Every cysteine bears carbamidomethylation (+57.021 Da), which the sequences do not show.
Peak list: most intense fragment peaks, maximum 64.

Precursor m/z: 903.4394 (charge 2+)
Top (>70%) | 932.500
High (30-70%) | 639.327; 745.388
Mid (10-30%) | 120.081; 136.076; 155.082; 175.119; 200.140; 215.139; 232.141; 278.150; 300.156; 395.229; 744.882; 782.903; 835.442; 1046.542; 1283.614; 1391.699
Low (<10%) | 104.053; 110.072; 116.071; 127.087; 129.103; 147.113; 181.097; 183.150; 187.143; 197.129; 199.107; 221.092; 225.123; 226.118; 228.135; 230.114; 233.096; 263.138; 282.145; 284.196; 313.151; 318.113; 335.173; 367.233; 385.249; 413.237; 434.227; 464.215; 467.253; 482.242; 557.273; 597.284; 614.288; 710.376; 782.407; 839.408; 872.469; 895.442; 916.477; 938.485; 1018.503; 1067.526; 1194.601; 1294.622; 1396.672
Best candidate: MEGPPTFNPPVPYFGR (confidence 99%)
PTMs: none | Chemical formula: C85H120N20O22S | Calculated monoisotopic mass: 1804.8607 Da | Precursor error: +2.0 ppm | Observed mass: 1804.864 Da | Order not shown by the fragments: M1-G3, P5-F7, P10-V11, P12-F14
Explained peaks:
mz,ion
175.119,y1
232.141,y2
639.327,y5
835.442,y7
932.500,y8
1046.542,y9
1391.699,y12
744.882,y13^2+
318.113,b3
233.096,a2
127.087,GP-28 internal
155.082,GP internal
181.097,PT-18 internal
197.129,PV internal
199.107,PT internal
557.273,PPTFN internal
104.053,Imm-M
120.081,Imm-F
136.076,Imm-Y

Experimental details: Source organism: Homo sapiens. Conditions of this sample: method: Q Exactive, LC-MS/MS. Precursors were fragmented using HCD.